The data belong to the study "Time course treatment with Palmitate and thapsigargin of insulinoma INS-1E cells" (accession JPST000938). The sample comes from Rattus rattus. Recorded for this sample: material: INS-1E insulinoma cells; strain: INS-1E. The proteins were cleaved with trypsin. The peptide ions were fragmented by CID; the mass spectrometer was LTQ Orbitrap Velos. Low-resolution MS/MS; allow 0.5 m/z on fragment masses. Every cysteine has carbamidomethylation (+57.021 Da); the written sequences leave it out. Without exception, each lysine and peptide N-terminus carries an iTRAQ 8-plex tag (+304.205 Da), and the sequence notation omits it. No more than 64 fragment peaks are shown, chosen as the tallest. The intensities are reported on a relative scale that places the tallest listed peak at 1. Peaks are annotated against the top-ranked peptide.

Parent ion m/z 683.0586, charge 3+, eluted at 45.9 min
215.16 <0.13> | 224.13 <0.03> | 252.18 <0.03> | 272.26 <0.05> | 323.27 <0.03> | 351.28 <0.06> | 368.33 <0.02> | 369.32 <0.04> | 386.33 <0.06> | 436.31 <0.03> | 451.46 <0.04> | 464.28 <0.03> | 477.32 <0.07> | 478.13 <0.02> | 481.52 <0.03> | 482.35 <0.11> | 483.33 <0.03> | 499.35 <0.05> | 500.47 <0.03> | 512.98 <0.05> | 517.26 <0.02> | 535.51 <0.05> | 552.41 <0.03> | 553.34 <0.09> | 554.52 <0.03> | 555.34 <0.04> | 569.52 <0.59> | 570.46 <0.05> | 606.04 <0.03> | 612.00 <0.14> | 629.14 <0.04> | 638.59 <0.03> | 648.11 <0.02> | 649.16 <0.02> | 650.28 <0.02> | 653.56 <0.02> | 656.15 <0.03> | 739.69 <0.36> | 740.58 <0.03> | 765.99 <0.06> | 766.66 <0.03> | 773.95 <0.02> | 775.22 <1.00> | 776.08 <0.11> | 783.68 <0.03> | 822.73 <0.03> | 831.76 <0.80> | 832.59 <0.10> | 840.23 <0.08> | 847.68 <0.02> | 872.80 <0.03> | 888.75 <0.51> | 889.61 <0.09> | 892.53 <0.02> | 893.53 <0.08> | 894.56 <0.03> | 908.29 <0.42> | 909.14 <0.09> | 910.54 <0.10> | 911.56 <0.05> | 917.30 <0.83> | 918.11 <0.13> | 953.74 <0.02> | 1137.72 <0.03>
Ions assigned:
m/z 215.16: y(2) +PV
m/z 272.26: y(3) +G
m/z 386.33: y(4) +N
m/z 499.35: y(5) +L
m/z 910.54: y(10)
m/z 953.74: b(3) +KTD
m/z 1137.72: b(5) +AL
m/z 569.52: b(5)(2+)
m/z 739.69: b(9)(2+)
m/z 775.22: b(10)(2+) +A
m/z 831.76: b(11)(2+) +L
m/z 888.75: b(12)(2+) +N
m/z 917.30: b(13)(2+) +G
m/z 368.33: y(4)-18
m/z 482.35: y(5)-17
m/z 552.41: y(6)-18
m/z 553.34: y(6)-17
m/z 893.53: y(10)-17
m/z 908.29: b(13)-18(2+)
m/z 483.33: y(5)-17 M+1
m/z 554.52: y(6)-17 M+1
m/z 894.56: y(10)-17 M+1
m/z 911.56: y(10) M+1
Possible peptides:
1. KTDALPDGAALNGPV | confident
Modified residues: only the fixed ones; Chemical formula: C76[13C]14H151N23[15N]2O28; Explained intensity: 75%; Bonds covered: 7 of 14; Precursor neutral mass: 2046.154 Da; Residues the ladder does not order: K1-D3, A4-L5, P6-A9, P14-V15